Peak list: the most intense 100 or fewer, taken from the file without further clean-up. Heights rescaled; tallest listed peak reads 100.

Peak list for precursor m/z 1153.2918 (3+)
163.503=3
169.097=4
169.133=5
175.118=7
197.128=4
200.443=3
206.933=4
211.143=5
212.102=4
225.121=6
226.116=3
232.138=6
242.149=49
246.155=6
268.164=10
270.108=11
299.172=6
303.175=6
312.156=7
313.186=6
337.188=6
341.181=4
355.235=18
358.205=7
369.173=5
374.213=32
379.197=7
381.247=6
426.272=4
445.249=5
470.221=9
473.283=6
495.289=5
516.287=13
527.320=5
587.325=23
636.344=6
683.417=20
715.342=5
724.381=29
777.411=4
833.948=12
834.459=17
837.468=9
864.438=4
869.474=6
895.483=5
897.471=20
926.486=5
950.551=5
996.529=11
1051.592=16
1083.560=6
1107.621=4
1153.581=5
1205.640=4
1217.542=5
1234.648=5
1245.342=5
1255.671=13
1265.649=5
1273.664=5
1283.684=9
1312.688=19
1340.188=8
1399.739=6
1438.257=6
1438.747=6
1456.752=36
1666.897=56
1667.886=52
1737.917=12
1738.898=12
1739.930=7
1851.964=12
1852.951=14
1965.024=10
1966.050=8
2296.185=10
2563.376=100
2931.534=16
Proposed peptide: LQLATGPVDPGIMSLLNAPLGSGGFTLLHAAAAAGR
Confidence: 99%
Theoretical neutral mass: 3456.8551 Da; Precursor error: -0.5 ppm; Bond coverage: 25 of 35; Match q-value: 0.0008
Labelled peaks:
- y(1), 175.118
- y(2), 232.138
- y(3), 303.175
- y(4), 374.213
- y(5), 445.249
- y(6), 516.287
- y(7), 587.325
- y(8), 724.381
- y(9), 837.468
- y(10), 950.551
- y(11), 1051.592
- y(13), 1255.671
- y(14), 1312.688
- y(15), 1399.739
- y(16), 1456.752
- y(18), 1666.897
- y(18)++, 833.948
- y(19), 1737.917
- y(19)++, 869.474
- y(20), 1851.964
- y(20)++, 926.486
- y(21), 1965.024
- y(24), 2296.185
- y(27), 2563.376
- y(31), 2931.534
- b(2), 242.149
- b(3), 355.235
- b(4), 426.272
- b(5), 527.320
- b(9), 895.483
- y(27)-NH3++, 1273.664
- b(2)-NH3, 225.121
- int(AP), 169.097
- int(PV-CO), 169.133
- int(PV), 197.128
- int(PL), 211.143
- int(PGI), 268.164
- int(DPG), 270.108
- int(LNA), 299.172
- int(PVD), 312.156
- int(QLA), 313.186
- int(GPVD), 369.173
- y(18) isotope, 1667.886

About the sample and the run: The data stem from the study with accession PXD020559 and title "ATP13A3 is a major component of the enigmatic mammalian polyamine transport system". Taxon: Cricetulus griseus. Sample details: strain: CHO cells; material: cells; extract: membrane fraction. Digestion of the proteins employed trypsin. The mass spectrometer was Q Exactive HF. Processing: isotope clusters collapsed and converted to charge 1; other peaks left as measured.